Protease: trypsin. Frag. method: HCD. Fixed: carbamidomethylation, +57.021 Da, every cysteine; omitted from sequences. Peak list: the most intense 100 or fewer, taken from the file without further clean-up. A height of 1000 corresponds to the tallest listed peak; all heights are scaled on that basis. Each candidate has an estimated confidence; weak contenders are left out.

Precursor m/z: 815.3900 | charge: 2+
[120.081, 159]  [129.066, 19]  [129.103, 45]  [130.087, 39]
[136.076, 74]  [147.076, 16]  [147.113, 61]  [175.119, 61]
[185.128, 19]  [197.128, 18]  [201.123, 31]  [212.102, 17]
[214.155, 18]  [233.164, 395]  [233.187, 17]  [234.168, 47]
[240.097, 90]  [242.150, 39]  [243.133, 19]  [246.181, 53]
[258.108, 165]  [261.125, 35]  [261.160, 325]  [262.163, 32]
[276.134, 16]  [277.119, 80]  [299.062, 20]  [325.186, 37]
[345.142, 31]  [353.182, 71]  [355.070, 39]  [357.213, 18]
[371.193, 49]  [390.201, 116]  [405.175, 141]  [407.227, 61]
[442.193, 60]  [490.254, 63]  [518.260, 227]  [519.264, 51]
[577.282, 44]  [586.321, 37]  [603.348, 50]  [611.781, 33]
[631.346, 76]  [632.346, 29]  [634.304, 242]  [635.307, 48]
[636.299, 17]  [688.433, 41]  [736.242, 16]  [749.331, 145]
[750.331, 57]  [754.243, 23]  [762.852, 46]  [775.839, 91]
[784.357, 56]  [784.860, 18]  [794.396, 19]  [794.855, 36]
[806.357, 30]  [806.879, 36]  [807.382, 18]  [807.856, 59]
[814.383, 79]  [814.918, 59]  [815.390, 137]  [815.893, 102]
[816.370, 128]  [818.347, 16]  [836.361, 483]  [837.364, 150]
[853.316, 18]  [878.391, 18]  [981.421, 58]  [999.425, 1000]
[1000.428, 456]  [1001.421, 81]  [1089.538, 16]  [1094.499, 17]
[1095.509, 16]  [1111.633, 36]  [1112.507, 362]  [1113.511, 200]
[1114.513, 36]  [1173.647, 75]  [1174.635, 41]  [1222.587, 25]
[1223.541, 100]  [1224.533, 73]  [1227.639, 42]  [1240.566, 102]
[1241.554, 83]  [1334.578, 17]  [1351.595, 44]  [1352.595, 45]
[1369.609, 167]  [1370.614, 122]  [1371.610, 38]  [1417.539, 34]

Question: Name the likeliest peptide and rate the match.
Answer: LFQ(+0.98)QIYSDGSDEVK - confident

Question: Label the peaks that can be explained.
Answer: 120.08: immonium F; 129.10: y1-18; 130.09: y1-17; 136.08: immonium Y; 147.11: y1; 214.16: internal QI-28; 233.16: a2; 234.17: a2 13C; 242.15: internal QI; 246.18: y2; 258.11: internal Q(+0.98)Q; 261.16: b2; 262.16: b2 13C; 277.12: internal FQ(+0.98); 357.21: y3-18; 371.19: internal Q(+0.98)QI; 390.20: b3; 405.18: internal FQ(+0.98)Q; 490.25: y4; 518.26: b4; 519.26: b4 13C; 577.28: y5; 603.35: a5; 611.78: y11-18^2; 631.35: b5; 632.35: b5 13C; 634.30: y6; 635.31: y6 13C; 749.33: y7; 750.33: y7 13C; 806.88: prec-17^2; 807.38: prec-17^2 13C; 815.39: prec^2; 815.89: prec^2 13C; 818.35: y8-18; 836.36: y8; 837.36: y8 13C; 981.42: y9-18; 999.43: y9; 1000.43: y9 13C; 1094.50: y10-18; 1095.51: y10-18 13C; 1112.51: y10; 1113.51: y10 13C; 1114.51: y10 13C2; 1223.54: y11-17; 1240.57: y11; 1351.60: y12-18; 1352.60: y12-17; 1369.61: y12; 1370.61: y12 13C; 1371.61: y12 13C2

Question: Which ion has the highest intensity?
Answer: For m/z 999.425, the assignment is y9: the last 9 residues (YSDGSDEVK), charge 1+.